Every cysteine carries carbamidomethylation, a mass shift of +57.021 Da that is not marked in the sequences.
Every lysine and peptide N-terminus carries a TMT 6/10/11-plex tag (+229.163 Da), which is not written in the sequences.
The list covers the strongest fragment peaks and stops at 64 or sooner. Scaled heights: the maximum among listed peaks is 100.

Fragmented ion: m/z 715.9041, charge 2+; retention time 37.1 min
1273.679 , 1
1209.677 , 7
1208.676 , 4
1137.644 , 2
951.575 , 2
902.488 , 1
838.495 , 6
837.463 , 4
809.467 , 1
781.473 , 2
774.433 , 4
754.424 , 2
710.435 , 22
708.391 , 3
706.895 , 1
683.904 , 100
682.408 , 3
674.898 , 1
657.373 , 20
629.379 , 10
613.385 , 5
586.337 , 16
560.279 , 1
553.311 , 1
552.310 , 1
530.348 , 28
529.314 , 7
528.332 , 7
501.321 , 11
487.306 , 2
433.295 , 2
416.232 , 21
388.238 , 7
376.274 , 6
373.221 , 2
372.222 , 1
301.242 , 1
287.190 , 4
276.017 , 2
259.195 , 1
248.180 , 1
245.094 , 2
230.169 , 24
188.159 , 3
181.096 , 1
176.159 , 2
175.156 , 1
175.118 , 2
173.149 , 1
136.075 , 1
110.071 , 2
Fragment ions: 230.17 is cleaved tag | 259.20 is a1+ | 287.19 is b1+ | 376.27 is y1+ | 388.24 is a2+ | 416.23 is b2+ | 433.30 is y2+ | 501.32 is a3+ | 529.31 is b3+ | 530.35 is y3+ | 586.34 is b4+ | 613.39 is y4-CH4SO+ | 629.38 is a5+ | 657.37 is b5+ | 683.90 is precursor-CH4SO++ | 706.90 is precursor-H2O++ | 710.44 is y5-CH4SO+ | 754.42 is b6+ | 774.43 is y5+ | 781.47 is y6-CH4SO+ | 837.46 is b7-CH4SO+ | 838.50 is y7-CH4SO+ | 902.49 is y7+ | 951.58 is y8-CH4SO+
Hits: {"GQ(deam)IGAPM(ox)PGK": "firm"}
Mods: deamidation on Q2 and oxidation on M7
Chemical formula: C57[13C]8H109N13[15N]2O18S
Calculated monoisotopic mass: 1429.8005 Da
Intensity explained: 84%
Bond coverage: 9 of 9
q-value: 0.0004
Residues whose order the peaks leave open: none

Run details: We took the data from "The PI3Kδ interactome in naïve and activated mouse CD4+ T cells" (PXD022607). Origin (species): Mus musculus. The peptides come from proteins digested with trypsin. Instrument: Q Exactive Plus; fragmentation: HCD.